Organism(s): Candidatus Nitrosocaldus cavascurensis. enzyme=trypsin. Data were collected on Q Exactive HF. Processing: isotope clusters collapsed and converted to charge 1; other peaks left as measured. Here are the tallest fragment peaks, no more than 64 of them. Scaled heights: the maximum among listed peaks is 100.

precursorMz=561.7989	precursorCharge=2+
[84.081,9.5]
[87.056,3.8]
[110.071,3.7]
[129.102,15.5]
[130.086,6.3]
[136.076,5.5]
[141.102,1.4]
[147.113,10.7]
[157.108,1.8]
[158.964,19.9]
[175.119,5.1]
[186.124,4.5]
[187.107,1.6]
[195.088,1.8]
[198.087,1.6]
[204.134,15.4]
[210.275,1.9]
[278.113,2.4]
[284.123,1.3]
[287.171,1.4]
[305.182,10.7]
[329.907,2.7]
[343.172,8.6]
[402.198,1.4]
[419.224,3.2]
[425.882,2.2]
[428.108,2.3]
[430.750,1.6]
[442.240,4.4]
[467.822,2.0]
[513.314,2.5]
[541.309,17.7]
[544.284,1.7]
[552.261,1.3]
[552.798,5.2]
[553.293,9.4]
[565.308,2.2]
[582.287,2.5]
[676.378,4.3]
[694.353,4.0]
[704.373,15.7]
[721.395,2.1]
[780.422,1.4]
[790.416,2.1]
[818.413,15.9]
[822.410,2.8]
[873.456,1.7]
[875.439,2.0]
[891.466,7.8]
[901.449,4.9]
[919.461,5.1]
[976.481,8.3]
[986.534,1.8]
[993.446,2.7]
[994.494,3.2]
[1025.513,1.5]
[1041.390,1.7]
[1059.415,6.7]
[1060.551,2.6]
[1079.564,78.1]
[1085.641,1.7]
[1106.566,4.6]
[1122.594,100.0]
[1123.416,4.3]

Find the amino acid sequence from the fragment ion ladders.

In neutral form, the 2+ precursor at m/z 561.7989 has a mass of 1121.583 Da.

y ions: C-terminus first, starting mass water plus a proton (19.018):
y1 147.113: +128.095 = K
y2 204.134: +57.021 = G
y3 305.182: +101.048 = T
y4 419.224: +114.042 = N
y5 582.287: +163.063 = Y
y7 780.422: +198.135 = maybe V + V
The whole peptide (MH+) lies 342.17 above the last y ion, matching a gap (could be R + W, in either order)

Start at 1.007 (a proton) and follow the b series from the N-terminus:
b? 343.172: +342.165 = a gap (could be R + W, in either order)
b? 442.240: +99.068 = V
b? 541.309: +99.069 = V
b? 704.373: +163.064 = Y
b? 818.413: +114.040 = N
b? 919.461: +101.048 = T
b? 976.481: +57.020 = G
(MH+ - H2O) less the final b ion: 128.10 = K

Putting the steps together: {342.165}VVYNTGK. This is not a full sequence.

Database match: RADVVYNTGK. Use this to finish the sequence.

342.165 Da is RAD, whose residues add up to 342.165.
The peptide's calculated mass is 1121.583 Da.

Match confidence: 99%
Annotation:
m/z 84.081: immonium K-NH3
m/z 87.056: immonium N
m/z 129.102: y(1)-H2O
m/z 130.086: y(1)-NH3
m/z 136.076: immonium Y
m/z 147.113: y(1)
m/z 186.124: y(2)-H2O
m/z 187.107: y(2)-NH3
m/z 204.134: y(2)
m/z 287.171: y(3)-H2O
m/z 305.182: y(3)
m/z 343.172: b(3)
m/z 402.198: y(4)-NH3
m/z 419.224: y(4)
m/z 442.240: b(4)
m/z 513.314: a(5)
m/z 541.309: b(5)
m/z 552.798: prec-H2O^2+
m/z 582.287: y(5)
m/z 676.378: a(6)
m/z 704.373: b(6)
m/z 780.422: y(7)
m/z 790.416: a(7)
m/z 818.413: b(7)
m/z 891.466: a(8)
m/z 901.449: b(8)-H2O
m/z 919.461: b(8)
m/z 976.481: b(9)
m/z 1122.594: prec